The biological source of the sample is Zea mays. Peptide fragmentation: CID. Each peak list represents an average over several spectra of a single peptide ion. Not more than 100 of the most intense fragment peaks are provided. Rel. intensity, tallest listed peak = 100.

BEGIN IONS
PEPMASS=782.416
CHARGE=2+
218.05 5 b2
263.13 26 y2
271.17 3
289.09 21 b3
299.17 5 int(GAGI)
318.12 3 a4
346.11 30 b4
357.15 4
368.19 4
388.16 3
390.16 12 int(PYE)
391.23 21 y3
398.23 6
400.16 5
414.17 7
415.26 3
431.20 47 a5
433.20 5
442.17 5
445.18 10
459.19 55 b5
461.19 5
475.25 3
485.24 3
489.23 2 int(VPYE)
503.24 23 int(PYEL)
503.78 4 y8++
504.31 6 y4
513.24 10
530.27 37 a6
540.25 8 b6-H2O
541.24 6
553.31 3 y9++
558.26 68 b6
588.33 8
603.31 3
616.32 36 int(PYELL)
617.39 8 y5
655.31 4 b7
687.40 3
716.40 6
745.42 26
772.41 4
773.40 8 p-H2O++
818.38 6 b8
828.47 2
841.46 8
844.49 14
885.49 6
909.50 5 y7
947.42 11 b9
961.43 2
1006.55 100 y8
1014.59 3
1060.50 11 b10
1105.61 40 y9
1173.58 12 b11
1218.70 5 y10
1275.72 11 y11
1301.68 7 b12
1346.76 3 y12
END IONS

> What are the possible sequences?
C[+57.0215]GAGIVPYELLKPF (firm)

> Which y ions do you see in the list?
y2, y3, y4, y5, y7, y8, y9, y10, y11 and y12.

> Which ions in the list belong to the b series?
b2, b3, b4, b5, b6, b7, b8, b9, b10, b11 and b12.

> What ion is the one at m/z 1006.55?
The ion y8 accounts for m/z 1006.55: the last 8 residues (PYELLKPF), charge 1+.